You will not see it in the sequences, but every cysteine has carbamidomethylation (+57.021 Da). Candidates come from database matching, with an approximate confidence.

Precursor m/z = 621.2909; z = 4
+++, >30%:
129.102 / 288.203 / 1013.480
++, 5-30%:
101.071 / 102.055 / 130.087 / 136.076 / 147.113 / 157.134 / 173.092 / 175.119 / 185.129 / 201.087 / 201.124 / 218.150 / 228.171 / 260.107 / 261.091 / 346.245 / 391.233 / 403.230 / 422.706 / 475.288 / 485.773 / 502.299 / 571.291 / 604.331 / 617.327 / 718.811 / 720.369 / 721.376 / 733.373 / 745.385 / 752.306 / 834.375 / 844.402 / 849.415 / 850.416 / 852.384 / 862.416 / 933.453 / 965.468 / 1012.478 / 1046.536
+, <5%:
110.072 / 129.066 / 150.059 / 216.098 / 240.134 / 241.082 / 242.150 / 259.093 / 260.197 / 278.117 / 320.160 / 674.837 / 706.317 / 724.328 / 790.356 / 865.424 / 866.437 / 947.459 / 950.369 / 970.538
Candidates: {"LM(+15.99)EDRIAECSSQLAEEEEKAK": 0.99}
Calculated monoisotopic mass: 2481.1363 Da; Precursor error: -0.7 ppm; Share of listed intensity explained: 36%; Backbone bonds with an ion: 11 of 20; Residues whose order the peaks leave open: M2-C9, S10-Q12
Peaks accounted for:
y1 147.11
y2 218.15
y3 346.25
y4 475.29
y5 604.33
y6 733.37
y7 862.42
y8 933.45
y9 1046.54
y12++ 674.84
y20+++ 790.36
b12++ 718.81
y1-H2O 129.10
y1-NH3 130.09
y2-NH3 201.12
y7-H2O 844.40
y7-H2O++ 422.71
Q immonium 101.07
E immonium 102.06

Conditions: The sample derives from Homo sapiens. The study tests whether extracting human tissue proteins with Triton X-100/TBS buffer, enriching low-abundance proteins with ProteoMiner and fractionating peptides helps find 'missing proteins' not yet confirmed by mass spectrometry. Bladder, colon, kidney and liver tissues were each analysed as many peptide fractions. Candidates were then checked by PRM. Sample details: material: kidney tissue; method: LC-MS/MS, Q Exactive HF. Digestion enzyme: trypsin. For these spectra the fragmentation method was HCD.